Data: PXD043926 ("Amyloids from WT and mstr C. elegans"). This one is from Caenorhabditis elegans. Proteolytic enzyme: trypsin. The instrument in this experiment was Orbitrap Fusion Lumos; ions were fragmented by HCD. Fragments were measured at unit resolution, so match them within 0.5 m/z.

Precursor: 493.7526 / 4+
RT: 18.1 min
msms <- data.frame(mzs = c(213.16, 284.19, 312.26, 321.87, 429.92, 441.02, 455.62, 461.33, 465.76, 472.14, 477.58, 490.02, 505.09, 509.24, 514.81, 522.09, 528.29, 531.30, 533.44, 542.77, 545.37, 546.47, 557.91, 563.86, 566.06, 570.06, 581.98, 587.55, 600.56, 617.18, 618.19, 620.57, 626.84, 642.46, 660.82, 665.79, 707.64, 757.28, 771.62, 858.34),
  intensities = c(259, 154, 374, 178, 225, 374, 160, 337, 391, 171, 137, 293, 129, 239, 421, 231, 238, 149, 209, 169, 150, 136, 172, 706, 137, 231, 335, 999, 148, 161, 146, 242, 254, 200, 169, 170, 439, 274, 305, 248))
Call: (ac)-AVAFKNEKAITDNSEHR
Reliability: 99%
PTMs: acetylation on the N-terminus
Calculated monoisotopic mass: 1970.9810 Da
Mass error: +0.1 ppm
Matched intensity: 65%
Cleavages seen: 12 of 16
Source protein: Small ribosomal subunit protein uS10 (rps-20, Q8WQA8)
Position in protein: 2-18
Peaks accounted for: y15+++ (587.55), y14+++ (563.86), y12++ (707.64), y13+++ (514.81), b8++ (465.76), y2 (312.26), y3 (441.02), y13++ (771.62), y6 (757.28), b2 (213.16), y7 (858.34), y16+++ (620.57), y4 (528.29), y9++ (522.09), y7++ (429.92), y5 (642.46), y5++ (321.87), b10++ (557.91), y12+++ (472.14), b12++ (665.79), b3 (284.19)